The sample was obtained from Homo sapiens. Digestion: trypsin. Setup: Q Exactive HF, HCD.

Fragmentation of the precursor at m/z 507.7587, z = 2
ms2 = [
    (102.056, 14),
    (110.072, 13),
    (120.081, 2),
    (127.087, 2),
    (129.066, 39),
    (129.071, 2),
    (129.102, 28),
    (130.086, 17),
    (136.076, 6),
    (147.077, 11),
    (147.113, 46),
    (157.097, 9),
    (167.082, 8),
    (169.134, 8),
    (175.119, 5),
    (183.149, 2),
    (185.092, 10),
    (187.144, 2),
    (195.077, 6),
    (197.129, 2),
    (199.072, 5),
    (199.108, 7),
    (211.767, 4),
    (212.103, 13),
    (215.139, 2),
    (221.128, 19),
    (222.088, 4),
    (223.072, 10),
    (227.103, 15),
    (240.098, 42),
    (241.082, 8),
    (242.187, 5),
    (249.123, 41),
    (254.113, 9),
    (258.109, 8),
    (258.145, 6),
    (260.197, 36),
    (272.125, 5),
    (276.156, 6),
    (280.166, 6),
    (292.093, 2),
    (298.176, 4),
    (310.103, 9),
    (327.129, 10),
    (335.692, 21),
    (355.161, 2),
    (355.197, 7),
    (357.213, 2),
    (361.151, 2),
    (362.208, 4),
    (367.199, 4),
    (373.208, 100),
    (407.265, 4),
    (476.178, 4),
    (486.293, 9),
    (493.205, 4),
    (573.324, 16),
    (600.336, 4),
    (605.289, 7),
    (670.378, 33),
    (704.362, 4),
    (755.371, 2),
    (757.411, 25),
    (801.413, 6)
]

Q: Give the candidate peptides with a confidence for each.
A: {"EQSPSLPEK": 0.99}

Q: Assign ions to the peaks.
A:
147.113: y1+
276.156: y2+
373.208: y3+
486.293: y4+
573.324: y5+
670.378: y6+
335.692: y6++
757.411: y7+
258.109: b2+
129.102: y1-H2O+
130.086: y1-NH3+
258.145: y2-H2O+
355.197: y3-H2O+
240.098: b2-H2O+
241.082: b2-NH3+
327.129: b3-H2O+
102.056: a1+
157.097: internal-SP-CO
167.082: internal-SP-H2O
185.092: internal-SP
199.108: internal-PE-CO
227.103: internal-PE
254.113: internal-SPS-H2O
272.125: internal-SPS
280.166: internal-PSL-H2O
298.176: internal-PSL

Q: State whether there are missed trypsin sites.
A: There are none.